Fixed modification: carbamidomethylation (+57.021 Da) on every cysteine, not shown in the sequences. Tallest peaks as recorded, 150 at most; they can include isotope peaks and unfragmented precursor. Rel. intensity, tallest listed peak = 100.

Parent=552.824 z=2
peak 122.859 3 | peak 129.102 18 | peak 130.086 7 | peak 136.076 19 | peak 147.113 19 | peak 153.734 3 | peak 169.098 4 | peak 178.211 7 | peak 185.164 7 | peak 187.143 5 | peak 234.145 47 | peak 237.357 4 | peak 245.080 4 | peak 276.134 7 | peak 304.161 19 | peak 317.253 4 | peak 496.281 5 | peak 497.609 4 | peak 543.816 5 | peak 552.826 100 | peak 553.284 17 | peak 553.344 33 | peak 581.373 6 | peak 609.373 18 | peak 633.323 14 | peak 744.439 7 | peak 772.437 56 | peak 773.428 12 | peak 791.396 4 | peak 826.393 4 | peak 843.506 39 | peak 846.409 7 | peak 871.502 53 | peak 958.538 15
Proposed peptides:
#1 IREPLYVSK (99%)
Chemical formula: C51H85N13O14; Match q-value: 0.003; Residues whose order the peaks leave open: I1-L5
Ions assigned: y1+ = 147.11, y2+ = 234.15, b5+ = 609.37, b6+ = 772.44, b7+ = 871.50, b8+ = 958.54, y1-H2O+ = 129.10, y1-NH3+ = 130.09, a5+ = 581.37, a6+ = 744.44, a7+ = 843.51, p-H2O++ = 543.82, p++ = 552.83, Imm-Y = 136.08

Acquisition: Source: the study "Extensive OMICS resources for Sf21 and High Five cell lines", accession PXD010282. Species listed for the study: Spodoptera frugiperda and Trichoplusia ni. Experimental condition: strain: High Five; material: cells; extract: tryptic peptides, high pH reversed-phase prefractionated; method: MaxQuant Andromeda peak list, HCD FTMS. Enzyme used for proteolysis: trypsin. Fragment peaks have been charge-reduced to 1+ wherever their charge could be determined.